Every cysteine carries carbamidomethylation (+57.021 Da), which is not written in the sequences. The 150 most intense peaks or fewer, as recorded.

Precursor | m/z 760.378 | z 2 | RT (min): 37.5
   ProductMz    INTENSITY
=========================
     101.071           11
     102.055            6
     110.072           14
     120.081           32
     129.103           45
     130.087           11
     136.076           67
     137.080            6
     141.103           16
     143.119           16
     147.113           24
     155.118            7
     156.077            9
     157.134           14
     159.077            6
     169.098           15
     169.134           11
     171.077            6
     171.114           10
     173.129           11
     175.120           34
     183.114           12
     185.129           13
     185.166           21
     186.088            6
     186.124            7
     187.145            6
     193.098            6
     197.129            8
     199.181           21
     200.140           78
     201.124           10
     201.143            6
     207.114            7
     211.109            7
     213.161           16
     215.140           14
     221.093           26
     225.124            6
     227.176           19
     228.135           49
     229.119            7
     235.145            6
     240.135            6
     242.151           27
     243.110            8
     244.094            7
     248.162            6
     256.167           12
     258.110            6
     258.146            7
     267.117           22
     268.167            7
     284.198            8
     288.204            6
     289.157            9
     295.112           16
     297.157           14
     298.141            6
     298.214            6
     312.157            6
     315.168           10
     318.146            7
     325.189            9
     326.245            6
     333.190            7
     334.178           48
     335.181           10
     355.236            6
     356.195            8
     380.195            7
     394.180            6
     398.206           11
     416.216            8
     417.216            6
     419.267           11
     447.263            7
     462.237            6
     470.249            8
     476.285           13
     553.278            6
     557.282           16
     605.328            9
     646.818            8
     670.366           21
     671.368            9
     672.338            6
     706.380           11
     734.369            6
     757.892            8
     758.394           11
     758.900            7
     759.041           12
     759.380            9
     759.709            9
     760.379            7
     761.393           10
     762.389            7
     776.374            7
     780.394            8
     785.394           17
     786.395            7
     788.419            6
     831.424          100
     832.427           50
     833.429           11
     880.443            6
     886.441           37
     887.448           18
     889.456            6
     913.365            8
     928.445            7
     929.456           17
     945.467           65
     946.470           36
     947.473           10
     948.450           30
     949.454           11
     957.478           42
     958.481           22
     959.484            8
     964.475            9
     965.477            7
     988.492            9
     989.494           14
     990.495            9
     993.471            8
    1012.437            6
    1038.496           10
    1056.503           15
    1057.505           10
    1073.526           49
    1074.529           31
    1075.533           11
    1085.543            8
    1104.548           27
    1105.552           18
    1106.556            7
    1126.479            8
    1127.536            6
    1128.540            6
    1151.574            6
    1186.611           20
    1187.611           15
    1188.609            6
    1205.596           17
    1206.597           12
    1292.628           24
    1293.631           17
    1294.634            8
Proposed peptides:
1) NLSTFATDISHSAR (prob. 0.99)
Modifications: none; Molecular formula: C64H102N20O23; Share of listed intensity explained: 34%; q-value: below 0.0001; Neutral mass: 1518.741 Da; Order not fixed by the main ion series: N1-L2, S12-A13
Peak labels: Imm-H (110.072); Imm-F (120.081); y1 (175.120); a2 (200.140); a2 iso1 (201.143); b2-NH3 (211.109); b2 (228.135); b3-H2O (297.157); b3-NH3 (298.141); b3 (315.168); y3 (333.190); b4-H2O (398.206); b4 (416.216); y4 (470.249); y5 (557.282); y12++ (646.818); y6 (670.366); y6 iso1 (671.368); precursor++ (760.379); y7 (785.394); y7 iso1 (786.395); y8 (886.441); y8 iso1 (887.448); b9-H2O (945.467); b9-H2O iso1 (946.470); b9-H2O iso2 (947.473); y9 (957.478); y9 iso1 (958.481); y9 iso2 (959.484); y10 (1104.548); y10 iso1 (1105.552); y10 iso2 (1106.556); y11 (1205.596); y11 iso1 (1206.597); y12 (1292.628); y12 iso1 (1293.631); y12 iso2 (1294.634)
Likely also present: YGIIQNPEETSIR (2+, m/z 760.39): b2 (221.093); y2 (288.204); b3 (334.178); b4 (447.263); y4 (476.285); y5 (605.328); y6 (734.369); y7 (831.424); y9 (1073.526); y10 (1186.611)

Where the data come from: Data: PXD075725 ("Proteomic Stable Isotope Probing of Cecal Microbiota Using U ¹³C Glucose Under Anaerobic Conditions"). Conditions of this sample: organism: mouse cecal microbiota; treatment: 100% U-13C glucose labelling; medium: deoxygenated M9 medium with 0.3 g/L sodium thioglycolate; setting: anaerobic incubation. Cleavage enzyme: trypsin. Instrument = Orbitrap Fusion Lumos; fragmentation = HCD.